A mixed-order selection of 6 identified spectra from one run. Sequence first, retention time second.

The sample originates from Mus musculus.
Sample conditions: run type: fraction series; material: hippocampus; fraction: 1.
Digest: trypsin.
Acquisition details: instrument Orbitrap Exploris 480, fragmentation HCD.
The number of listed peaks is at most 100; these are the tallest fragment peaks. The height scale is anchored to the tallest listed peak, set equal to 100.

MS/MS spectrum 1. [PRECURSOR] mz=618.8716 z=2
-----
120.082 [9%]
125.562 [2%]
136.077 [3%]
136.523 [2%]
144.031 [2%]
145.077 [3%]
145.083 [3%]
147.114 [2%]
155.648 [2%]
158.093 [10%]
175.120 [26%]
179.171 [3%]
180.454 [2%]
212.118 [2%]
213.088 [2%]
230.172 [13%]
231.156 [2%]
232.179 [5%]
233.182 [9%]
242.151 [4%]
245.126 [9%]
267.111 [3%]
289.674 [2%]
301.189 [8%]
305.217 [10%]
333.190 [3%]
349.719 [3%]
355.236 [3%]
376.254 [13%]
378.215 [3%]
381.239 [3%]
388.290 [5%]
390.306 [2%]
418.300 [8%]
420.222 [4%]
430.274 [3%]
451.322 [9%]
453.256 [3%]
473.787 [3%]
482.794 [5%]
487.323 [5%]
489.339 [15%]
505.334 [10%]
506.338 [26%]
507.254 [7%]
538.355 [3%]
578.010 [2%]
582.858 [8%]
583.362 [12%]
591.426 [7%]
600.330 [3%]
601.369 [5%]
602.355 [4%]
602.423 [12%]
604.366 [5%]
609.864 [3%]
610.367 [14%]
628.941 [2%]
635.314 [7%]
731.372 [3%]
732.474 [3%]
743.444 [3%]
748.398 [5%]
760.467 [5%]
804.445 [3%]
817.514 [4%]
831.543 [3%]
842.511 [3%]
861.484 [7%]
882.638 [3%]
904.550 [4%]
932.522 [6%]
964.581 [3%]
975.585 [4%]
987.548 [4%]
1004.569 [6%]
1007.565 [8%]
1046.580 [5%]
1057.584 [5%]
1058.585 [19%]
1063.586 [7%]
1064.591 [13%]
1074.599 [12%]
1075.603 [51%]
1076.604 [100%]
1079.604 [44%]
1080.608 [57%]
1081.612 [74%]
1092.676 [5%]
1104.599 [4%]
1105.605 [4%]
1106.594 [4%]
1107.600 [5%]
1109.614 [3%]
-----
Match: (tmtpro)-ALLQSSASR (secure)
Interpreted peaks: 158.093 y1-NH3; 175.120 y1; 245.126 y2-NH3; 305.217 intact tag; 333.190 y3; 376.254 b1; 420.222 y4; 489.339 b2; 507.254 y5; 602.423 b3; 609.864 precursor-H2O++; 635.314 y6; 731.372 y7-NH3; 748.398 y7; 817.514 b5; 861.484 y8; 904.550 b6; 975.585 b7
RT (min): 56.2

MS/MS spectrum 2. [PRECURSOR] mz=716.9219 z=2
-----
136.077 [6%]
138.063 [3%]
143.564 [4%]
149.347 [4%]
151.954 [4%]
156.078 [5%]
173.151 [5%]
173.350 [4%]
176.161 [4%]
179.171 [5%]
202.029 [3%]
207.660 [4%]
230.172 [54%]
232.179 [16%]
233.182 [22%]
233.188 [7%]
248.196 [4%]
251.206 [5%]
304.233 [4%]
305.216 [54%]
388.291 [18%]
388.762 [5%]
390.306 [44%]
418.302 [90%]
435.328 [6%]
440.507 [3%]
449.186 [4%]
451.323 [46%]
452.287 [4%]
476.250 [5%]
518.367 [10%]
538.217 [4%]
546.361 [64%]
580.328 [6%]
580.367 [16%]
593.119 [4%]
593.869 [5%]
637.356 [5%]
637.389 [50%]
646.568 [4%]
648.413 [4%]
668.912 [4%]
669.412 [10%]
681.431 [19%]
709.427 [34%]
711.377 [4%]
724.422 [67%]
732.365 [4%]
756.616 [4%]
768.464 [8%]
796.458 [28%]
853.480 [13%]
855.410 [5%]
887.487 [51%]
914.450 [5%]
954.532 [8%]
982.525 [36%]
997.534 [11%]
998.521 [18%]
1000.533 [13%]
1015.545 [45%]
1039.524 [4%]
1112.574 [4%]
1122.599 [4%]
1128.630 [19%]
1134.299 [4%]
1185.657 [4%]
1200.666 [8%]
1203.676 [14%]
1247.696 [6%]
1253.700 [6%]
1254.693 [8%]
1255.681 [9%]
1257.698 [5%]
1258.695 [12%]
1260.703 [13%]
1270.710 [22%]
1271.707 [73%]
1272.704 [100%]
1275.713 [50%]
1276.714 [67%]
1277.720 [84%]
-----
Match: (tmtpro)-LQYSGEK(tmtpro) (secure)
Interpreted peaks: 136.077 immonium Y; 305.216 intact tag; 390.306 a1; 418.302 b1; 451.323 y1; 518.367 a2; 546.361 b2; 580.367 y2; 637.389 y3; 681.431 a3; 709.427 b3; 724.422 y4; 768.464 a4; 796.458 b4; 853.480 b5; 887.487 y5; 954.532 a6; 982.525 b6; 997.534 y6-H2O; 998.521 y6-NH3; 1015.545 y6
RT (min): 80.4

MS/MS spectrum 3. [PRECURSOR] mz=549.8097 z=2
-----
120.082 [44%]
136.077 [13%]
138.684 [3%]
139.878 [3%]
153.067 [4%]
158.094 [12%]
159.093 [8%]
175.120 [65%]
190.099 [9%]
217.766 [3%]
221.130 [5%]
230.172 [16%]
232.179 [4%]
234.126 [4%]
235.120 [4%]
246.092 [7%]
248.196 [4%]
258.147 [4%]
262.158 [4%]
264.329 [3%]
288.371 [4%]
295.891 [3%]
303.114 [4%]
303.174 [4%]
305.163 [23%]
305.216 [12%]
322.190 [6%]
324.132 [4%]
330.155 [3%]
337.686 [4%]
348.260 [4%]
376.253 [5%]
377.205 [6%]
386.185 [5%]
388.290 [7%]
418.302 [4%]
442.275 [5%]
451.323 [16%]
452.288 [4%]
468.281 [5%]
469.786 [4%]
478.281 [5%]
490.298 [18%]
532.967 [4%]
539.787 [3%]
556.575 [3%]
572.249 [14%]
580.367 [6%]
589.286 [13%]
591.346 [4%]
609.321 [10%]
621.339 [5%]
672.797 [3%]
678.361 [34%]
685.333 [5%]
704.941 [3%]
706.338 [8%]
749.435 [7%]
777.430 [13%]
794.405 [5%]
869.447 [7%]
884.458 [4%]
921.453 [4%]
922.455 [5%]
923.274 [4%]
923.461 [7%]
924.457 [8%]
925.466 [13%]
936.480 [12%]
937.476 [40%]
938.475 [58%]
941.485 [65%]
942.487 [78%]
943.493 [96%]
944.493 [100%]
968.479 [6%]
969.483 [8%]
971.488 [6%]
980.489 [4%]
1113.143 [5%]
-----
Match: (tmtpro)-ANMGVFR (secure)
Interpreted peaks: 120.082 immonium F; 158.094 y1-NH3; 175.120 y1; 303.114 NMG internal; 305.163 y5++; 305.216 intact tag; 322.190 y2; 348.260 a1; 376.253 b1; 478.281 y4; 490.298 b2; 609.321 y5; 621.339 b3; 678.361 b4; 706.338 y6-NH3; 749.435 a5; 777.430 b5
RT (min): 79.0

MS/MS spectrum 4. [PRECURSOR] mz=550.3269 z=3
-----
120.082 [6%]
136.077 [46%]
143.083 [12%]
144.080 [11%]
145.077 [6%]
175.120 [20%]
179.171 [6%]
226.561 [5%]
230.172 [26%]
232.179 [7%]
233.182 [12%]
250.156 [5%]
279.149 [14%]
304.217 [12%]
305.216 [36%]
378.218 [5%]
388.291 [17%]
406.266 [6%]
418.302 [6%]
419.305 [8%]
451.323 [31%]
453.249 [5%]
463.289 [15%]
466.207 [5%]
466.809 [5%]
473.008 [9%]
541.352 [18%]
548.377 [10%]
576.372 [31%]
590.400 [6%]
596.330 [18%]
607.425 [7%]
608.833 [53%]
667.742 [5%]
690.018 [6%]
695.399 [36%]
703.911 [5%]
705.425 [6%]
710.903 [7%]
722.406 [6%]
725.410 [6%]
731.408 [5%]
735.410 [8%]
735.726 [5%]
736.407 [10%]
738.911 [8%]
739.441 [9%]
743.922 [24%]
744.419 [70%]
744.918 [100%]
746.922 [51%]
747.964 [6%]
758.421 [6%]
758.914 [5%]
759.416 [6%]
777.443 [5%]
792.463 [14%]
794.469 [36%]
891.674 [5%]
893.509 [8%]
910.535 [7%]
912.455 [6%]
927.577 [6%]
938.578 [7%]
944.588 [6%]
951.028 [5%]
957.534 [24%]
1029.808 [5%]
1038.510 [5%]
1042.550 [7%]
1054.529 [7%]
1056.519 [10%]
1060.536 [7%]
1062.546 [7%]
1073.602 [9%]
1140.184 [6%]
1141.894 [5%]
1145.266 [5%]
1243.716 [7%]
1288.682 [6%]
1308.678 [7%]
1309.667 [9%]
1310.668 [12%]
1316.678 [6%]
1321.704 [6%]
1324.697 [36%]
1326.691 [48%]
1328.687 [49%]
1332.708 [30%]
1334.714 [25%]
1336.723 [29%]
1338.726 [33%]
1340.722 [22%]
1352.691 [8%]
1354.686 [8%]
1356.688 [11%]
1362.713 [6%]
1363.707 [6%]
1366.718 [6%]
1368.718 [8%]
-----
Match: (tmtpro)-TGIYTSDRK(tmtpro) (secure)
Interpreted peaks: 136.077 immonium Y; 304.217 y2++; 305.216 intact tag; 406.266 b1; 451.323 y1; 463.289 b2; 548.377 a3; 576.372 b3; 590.400 y2-NH3; 607.425 y2; 705.425 y3-NH3; 739.441 b4; 792.463 y4-NH3; 893.509 y5-NH3; 910.535 y5; 1042.550 b7; 1073.602 y6; 1243.716 y8
RT (min): 52.9

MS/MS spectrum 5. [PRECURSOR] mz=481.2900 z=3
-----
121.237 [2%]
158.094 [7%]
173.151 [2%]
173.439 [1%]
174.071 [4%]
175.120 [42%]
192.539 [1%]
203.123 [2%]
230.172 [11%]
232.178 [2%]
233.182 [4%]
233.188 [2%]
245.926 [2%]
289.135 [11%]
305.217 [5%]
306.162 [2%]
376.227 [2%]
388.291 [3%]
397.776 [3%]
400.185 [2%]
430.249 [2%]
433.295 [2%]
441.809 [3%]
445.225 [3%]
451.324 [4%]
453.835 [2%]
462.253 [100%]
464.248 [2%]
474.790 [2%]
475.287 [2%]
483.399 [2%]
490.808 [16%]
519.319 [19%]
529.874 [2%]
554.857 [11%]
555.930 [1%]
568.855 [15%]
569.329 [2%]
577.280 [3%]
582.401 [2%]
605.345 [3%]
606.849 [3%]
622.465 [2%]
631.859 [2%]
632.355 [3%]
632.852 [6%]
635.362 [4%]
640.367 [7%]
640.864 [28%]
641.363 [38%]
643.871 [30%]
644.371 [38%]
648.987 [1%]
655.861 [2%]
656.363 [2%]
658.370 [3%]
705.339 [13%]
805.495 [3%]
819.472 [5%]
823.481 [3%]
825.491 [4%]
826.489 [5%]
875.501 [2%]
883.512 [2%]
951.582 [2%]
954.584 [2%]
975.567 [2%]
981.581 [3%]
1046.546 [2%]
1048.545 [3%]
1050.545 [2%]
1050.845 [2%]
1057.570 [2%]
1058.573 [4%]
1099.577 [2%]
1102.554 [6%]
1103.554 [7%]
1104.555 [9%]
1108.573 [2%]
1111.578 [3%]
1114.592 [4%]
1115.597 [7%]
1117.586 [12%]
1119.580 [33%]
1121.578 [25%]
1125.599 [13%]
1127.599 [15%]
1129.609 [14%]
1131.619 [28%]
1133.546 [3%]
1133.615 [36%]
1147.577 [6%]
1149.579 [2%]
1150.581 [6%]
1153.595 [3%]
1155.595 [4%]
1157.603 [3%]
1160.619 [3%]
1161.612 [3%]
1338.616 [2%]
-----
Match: (tmtpro)-K(tmtpro)GADGVMR (secure)
Interpreted peaks: 158.094 y1-NH3; 175.120 y1; 289.135 y2-NH3; 305.217 intact tag; 306.162 y2; 397.776 b2++; 433.295 b3++; 445.225 y4-NH3; 462.253 y4; 475.287 precursor-H2O+++; 490.808 b4++; 519.319 b5++; 568.855 b6++; 577.280 y5; 705.339 y7
RT (min): 39.8

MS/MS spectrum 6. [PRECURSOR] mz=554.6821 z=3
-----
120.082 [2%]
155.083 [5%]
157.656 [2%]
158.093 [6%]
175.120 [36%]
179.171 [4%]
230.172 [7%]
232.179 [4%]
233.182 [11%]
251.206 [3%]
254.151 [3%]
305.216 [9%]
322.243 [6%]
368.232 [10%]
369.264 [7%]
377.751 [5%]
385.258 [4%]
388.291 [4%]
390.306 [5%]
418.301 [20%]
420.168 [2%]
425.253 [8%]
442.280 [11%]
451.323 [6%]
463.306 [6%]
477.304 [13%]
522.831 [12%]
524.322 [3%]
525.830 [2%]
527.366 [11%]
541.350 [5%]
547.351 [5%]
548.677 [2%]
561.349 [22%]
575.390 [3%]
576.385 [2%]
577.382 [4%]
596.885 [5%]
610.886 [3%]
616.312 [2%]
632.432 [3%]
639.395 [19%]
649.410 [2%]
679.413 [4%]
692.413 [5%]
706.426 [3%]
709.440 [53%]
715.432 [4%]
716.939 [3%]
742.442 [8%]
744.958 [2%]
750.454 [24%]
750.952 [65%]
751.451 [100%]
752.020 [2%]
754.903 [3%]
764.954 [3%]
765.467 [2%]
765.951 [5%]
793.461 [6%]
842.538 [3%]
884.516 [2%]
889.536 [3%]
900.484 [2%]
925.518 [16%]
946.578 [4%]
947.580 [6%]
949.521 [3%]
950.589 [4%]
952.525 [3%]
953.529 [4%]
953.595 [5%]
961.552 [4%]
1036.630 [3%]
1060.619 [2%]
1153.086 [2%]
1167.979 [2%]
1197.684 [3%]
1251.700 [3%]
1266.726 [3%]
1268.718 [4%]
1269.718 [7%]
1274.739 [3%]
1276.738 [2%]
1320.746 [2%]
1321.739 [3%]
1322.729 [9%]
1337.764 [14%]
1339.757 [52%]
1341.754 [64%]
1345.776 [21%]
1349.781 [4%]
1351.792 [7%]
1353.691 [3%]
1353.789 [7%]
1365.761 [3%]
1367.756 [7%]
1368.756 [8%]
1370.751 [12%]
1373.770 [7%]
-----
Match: (tmtpro)-K(tmtpro)SEPAVGPLR (secure)
Interpreted peaks: 158.093 y1-NH3; 175.120 y1; 254.151 VGP internal; 305.216 intact tag; 368.232 y3-NH3; 369.264 b1++; 385.258 y3; 425.253 y4-NH3; 442.280 y4; 477.304 b3++; 524.322 y5-NH3; 525.830 b4++; 541.350 y5; 548.677 precursor-H2O+++; 561.349 b5++; 610.886 b6++; 639.395 b7++; 679.413 b8-NH3++; 692.413 y7-NH3; 709.440 y7; 925.518 y9; 953.595 b3
RT (min): 70.9